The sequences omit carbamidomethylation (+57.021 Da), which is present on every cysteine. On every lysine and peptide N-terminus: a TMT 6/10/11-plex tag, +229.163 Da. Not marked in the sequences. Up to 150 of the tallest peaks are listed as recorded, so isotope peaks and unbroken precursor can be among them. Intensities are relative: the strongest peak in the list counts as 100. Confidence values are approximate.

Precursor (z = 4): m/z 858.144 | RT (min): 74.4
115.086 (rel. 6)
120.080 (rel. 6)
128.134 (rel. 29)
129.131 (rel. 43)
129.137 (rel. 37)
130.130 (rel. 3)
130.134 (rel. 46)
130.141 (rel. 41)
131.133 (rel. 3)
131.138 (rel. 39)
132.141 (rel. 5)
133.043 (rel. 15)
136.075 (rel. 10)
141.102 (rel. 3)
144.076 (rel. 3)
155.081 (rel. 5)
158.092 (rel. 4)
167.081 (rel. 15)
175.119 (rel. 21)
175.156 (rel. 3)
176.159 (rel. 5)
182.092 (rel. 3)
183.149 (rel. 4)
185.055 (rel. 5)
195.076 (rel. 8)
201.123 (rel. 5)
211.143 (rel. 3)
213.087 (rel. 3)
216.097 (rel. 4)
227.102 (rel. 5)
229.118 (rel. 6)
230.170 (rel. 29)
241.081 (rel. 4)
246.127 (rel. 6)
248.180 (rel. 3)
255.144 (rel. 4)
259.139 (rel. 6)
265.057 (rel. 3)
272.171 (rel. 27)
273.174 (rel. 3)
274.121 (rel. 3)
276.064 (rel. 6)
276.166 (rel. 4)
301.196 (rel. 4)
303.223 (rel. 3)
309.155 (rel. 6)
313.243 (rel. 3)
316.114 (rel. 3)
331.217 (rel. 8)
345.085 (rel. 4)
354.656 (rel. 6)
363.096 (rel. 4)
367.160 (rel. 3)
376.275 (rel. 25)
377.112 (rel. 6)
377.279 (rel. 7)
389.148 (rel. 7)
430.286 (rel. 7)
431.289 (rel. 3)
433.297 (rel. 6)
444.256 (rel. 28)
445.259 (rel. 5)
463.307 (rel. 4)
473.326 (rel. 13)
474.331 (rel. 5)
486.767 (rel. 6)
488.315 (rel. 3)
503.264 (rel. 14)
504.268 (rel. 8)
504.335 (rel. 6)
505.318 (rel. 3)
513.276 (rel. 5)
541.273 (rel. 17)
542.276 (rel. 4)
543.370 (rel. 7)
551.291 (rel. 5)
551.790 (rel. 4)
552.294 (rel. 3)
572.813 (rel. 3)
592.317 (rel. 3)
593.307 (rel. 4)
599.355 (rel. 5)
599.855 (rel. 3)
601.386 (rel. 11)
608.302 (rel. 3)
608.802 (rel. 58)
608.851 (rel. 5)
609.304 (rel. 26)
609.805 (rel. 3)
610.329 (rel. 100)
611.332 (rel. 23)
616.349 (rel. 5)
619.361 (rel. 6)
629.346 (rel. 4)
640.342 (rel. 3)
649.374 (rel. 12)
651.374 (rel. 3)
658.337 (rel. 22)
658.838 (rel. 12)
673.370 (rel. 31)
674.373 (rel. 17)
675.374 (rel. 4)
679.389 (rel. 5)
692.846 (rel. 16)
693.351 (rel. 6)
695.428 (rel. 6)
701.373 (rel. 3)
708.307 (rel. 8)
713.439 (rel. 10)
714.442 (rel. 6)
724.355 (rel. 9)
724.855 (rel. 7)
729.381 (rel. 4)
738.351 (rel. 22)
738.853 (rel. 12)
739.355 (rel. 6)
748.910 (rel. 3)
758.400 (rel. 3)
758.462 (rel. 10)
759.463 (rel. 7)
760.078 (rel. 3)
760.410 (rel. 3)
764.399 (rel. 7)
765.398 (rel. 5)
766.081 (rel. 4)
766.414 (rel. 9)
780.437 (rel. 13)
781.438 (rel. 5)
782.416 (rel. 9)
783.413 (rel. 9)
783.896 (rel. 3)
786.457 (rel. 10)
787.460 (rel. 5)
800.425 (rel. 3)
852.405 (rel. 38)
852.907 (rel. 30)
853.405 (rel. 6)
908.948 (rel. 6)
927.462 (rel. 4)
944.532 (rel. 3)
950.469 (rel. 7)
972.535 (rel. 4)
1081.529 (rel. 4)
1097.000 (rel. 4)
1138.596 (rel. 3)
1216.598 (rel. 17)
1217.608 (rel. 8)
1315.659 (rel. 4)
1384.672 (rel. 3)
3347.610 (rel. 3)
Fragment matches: y6-H3PO4 at 610.329, b9++ at 608.802, tag reporter at 130.134, tag reporter at 129.131, tag reporter at 130.141, tag reporter at 131.138, b13++ at 852.405, tag reporter at 129.137, b13++ isotope at 852.907, whole tag at 230.170, tag reporter at 128.134, y4 at 444.256, b9++ isotope at 609.304, y6-H3PO4 isotope at 611.332, b10++ at 658.337, b11++ at 738.351, y1 at 175.119, b9 at 1216.598, imm(C(cam)) at 133.043, y8-H3PO4 at 780.437, b10++ isotope at 658.838, b11++ isotope at 738.853, y6 at 708.307, b9 isotope at 1217.608, b15-H2O++ at 950.469, int CID at 389.148, int CI-CO at 246.127, b14++ at 908.948, int ID at 229.118, b13++ 2nd isotope at 853.405, y6++ at 354.656, int TCD at 377.112, int CD at 276.064, b7++ at 486.767, b11++ 2nd isotope at 739.355, y2-NH3 at 259.139, int TV at 201.123, y8-H3PO4 isotope at 781.438, y5-H3PO4 at 513.276, y4 isotope at 445.259, b8++ at 551.291, tag reporter isotope at 132.141, b7 at 972.535, y1-NH3 at 158.092, int SQ at 216.097, int CDS-H2O at 345.085, b8++ isotope at 551.790, y2 at 276.166, int CDS at 363.096, b17++ at 1097.000, b10 at 1315.659, tag reporter at 130.130, a7 at 944.532, b4 at 701.373, b8++ 2nd isotope at 552.294, tag reporter at 131.133, int CI at 274.121, b9++ 2nd isotope at 609.805, int PS[Phospho] at 265.057, int AED at 316.114
Best hit: GREETVAEDVCIDLTCDSGSQAVPS[Phospho]PATR (almost certain)
Mods: phosphorylation on S25; Monoisotopic mass: 3428.5428 Da; Source protein: TP53-binding protein 1 (TP53BP1, Q12888); Position in protein: 606-634; Measured neutral mass: 3428.547 Da; Order taken from the database: G1-E4, T5-A7, I12-D13, T15-D17, S18-V23, P24-S25, P26-A27

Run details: The biological source of the sample is Homo sapiens. Conditions of this sample: strain: KKU-100; material: biliary tract cancer cells; extract: IMAC phosphopeptide enrichment. Proteins were proteolysed with trypsin. Measured on Q Exactive.